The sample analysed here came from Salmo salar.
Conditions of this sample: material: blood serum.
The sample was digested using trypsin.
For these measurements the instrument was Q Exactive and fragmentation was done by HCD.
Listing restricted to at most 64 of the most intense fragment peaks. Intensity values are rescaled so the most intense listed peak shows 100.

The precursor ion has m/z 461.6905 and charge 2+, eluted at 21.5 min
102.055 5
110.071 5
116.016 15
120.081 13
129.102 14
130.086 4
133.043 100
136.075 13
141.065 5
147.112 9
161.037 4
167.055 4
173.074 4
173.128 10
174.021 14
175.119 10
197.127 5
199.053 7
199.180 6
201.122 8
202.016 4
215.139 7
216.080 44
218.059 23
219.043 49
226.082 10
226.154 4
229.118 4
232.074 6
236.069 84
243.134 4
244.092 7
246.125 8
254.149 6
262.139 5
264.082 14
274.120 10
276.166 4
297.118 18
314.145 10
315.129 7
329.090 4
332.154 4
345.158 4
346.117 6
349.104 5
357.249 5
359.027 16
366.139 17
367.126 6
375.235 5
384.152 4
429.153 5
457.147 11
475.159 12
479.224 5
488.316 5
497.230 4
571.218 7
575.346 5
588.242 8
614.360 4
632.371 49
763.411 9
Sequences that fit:
1) ENAC[Carbamidomethyl]LVC[Carbamidomethyl]G (98%)
Monoisotopic mass: 921.3684 Da; Matched intensity: 39%; Cleavages seen: 5 of 7; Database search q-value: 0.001; Source protein: Uncharacterized protein si:ch1073-126c3.2 (si:ch1073-126c3.2, A0A1S3SDM0); Taxon: Salmo salar; Observed mass: 921.366 Da; Residues whose order the peaks leave open: E1-N2, C7-G8
Annotated peaks:
102.055 5 a(1)
110.071 5 ?
116.016 15 ?
120.081 13 ?
129.102 14 ?
130.086 4 ?
133.043 100 immonium C(cam)
136.075 13 ?
141.065 5 ?
147.112 9 ?
161.037 4 ?
167.055 4 ?
173.074 4 ?
173.128 10 ?
174.021 14 ?
175.119 10 ?
197.127 5 ?
199.053 7 ?
199.180 6 ?
201.122 8 ?
202.016 4 ?
215.139 7 ?
216.080 44 ?
218.059 23 y(2)-H2O
219.043 49 ?
226.082 10 b(2)-H2O
226.154 4 ?
229.118 4 ?
232.074 6 ?
236.069 84 y(2)
243.134 4 ?
244.092 7 b(2)
246.125 8 ?
254.149 6 ?
262.139 5 ?
264.082 14 ?
274.120 10 ?
276.166 4 ?
297.118 18 b(3)-H2O
314.145 10 ?
315.129 7 b(3)
329.090 4 ?
332.154 4 ?
345.158 4 AC[Carbamidomethyl]L internal
346.117 6 NAC[Carbamidomethyl] internal
349.104 5 ?
357.249 5 ?
359.027 16 ?
366.139 17 ?
367.126 6 ?
375.235 5 ?
384.152 4 ?
429.153 5 ?
457.147 11 b(4)-H2O
475.159 12 b(4)
479.224 5 ?
488.316 5 ?
497.230 4 ?
571.218 7 b(5)-NH3
575.346 5 ?
588.242 8 b(5)
614.360 4 ?
632.371 49 ?
763.411 9 ?
Probably co-isolated: C[Carbamidomethyl]MGSLVTR (2+, m/z 462.23): y(1) = 175.12, y(2) = 276.17, y(3) = 375.24, y(4) = 488.32, y(5) = 575.35, y(6) = 632.37, y(7) = 763.41